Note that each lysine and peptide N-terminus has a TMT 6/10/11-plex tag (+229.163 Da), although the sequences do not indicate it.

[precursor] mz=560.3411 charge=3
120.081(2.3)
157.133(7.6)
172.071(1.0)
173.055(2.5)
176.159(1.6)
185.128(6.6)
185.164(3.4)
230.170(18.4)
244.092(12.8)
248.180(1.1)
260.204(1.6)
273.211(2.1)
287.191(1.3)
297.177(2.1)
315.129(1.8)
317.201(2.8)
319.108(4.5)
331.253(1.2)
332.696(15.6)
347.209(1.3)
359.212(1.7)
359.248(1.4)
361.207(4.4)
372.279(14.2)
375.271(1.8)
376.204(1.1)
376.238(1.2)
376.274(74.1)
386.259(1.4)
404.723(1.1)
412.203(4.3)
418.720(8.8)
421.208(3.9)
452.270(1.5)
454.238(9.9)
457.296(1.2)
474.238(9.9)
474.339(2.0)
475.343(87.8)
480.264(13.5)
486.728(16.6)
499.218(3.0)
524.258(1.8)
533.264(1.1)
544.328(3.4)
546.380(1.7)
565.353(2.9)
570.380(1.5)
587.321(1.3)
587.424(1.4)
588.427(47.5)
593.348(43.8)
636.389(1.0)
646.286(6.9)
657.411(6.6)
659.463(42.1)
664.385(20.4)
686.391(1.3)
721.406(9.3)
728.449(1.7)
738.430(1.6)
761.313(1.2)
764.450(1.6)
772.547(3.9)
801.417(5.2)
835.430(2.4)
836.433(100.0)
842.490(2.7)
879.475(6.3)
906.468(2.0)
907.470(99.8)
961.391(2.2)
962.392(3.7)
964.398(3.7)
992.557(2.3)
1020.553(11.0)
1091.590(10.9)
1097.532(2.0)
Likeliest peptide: SYLAGDALALVK
How sure: 99%
Modifications: only the fixed ones
Chemical formula: C72[13C]8H133N15[15N]2O21
Calculated mass: 1678.0071 Da
Error: -3.4 ppm
Protein's organism: Drosophila melanogaster
Measured neutral mass: 1678.001 Da
Identified fragments:
ion	m/z
b6	836.433
b7	907.470
y2	475.343
y1	376.274
y3	588.427
b3	593.348
y4	659.463
b4	664.385
intact tag	230.170
b2	480.264
int. AGD	244.092
b8	1020.553
b9	1091.590
b5	721.406
int. LA-CO	157.133
int. LA	185.128
a7	879.475
y5	772.547
a3	565.353
b1	317.201
int. GD	173.055
a8	992.557
int. AGDA	315.129
a2	452.270
y1-NH3	359.248
a4	636.389

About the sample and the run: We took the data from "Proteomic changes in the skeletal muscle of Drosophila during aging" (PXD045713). Species: Drosophila melanogaster. Digested with trypsin. Run on Orbitrap Fusion, fragmented with HCD.